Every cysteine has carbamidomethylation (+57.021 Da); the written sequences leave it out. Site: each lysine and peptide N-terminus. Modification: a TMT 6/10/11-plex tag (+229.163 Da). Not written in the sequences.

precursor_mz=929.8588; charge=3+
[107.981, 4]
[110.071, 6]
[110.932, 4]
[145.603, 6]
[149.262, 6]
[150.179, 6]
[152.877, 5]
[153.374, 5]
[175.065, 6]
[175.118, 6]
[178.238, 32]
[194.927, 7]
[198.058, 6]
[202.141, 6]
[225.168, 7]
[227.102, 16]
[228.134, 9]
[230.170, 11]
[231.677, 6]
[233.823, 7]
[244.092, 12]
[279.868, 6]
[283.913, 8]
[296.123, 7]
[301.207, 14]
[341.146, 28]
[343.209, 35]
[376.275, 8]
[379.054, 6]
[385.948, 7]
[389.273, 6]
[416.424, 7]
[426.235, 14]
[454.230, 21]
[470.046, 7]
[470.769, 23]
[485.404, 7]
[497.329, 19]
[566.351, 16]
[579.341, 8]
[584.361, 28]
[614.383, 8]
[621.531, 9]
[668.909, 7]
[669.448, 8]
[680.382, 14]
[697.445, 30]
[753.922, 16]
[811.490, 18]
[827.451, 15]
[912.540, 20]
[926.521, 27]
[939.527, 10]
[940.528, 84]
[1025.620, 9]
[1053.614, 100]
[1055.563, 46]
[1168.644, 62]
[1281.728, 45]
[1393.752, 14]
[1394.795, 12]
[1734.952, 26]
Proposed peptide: APVSINELPENILLEVFTHVPAR (99%)
Modifications: only the fixed ones
Formula: C125[13C]4H208N31[15N]O36
Theoretical neutral mass: 2786.5534 Da
Error: +0.4 ppm
Cleavages seen: 17 of 22
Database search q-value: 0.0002
Protein match: F-box protein 6 (FBXO6, A0ABI8ALT7)
Protein positions: 2-24
Organism: Felis catus
Measured neutral mass: 2786.555 Da
Marked peaks:
  175.118 y_1
  343.209 y_3
  579.341 y_5
  680.382 y_6
  827.451 y_7
  926.521 y_8
  1055.563 y_9
  1168.644 y_10
  1281.728 y_11
  1734.952 y_15
  301.207 b_1
  497.329 b_3
  584.361 b_4
  697.445 b_5
  811.490 b_6
  940.528 b_7
  1053.614 b_8
  1393.752 b_11
  566.351 b_4-18
  669.448 a_5
  912.540 a_7
  1025.620 a_8
  227.102 internal-PE
  228.134 internal-IN
  244.092 internal-NE
  341.146 internal-PEN
  454.230 internal-NELP
  110.071 imm. H
  230.170 intact tag

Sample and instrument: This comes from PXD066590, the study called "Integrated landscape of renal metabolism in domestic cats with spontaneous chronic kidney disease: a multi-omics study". The sample was prepared from Felis catus. Conditions of this sample: material: kidney medulla. Proteolysis: trypsin. Mass spectrometer used: Orbitrap Fusion Lumos.